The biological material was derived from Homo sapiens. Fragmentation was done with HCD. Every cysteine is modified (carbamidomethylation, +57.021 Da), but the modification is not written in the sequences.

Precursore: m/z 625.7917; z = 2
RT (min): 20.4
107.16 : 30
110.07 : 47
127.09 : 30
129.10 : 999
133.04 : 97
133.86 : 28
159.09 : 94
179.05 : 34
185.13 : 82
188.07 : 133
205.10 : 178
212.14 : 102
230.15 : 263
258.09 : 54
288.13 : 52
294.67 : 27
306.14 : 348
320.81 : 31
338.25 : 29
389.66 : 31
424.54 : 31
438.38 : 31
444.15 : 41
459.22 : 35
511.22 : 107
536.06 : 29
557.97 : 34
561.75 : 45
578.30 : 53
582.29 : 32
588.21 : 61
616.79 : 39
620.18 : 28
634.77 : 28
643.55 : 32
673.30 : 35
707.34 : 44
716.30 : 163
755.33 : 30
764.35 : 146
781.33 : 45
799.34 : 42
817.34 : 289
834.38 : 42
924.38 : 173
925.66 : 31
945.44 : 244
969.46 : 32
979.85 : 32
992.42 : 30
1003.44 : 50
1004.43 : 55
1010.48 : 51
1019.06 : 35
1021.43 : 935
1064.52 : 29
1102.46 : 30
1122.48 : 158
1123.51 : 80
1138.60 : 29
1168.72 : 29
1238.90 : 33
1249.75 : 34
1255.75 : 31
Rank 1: KTPCGEGSKTW [99%]
Calculated mass: 1249.5761 Da | Precursor mass error: -5.8 ppm | Organism: Homo sapiens | Order not fixed by the main ion series: G5-E6, G7-S8
Matched peaks:
133.04,imm(C(cam))
159.09,imm(W)
205.10,y1
212.14,b2-18
230.15,b2
258.09,internal-PC
288.13,y2-18
306.14,y2
444.15,internal-PCGE
511.22,y9(2+)
578.30,y5
616.79,prec-18(2+)
764.35,y7
799.34,b8-18
817.34,b8
924.38,y8
945.44,b9
1003.44,y9-18
1004.43,y9-18 iso1
1021.43,y9
1122.48,y10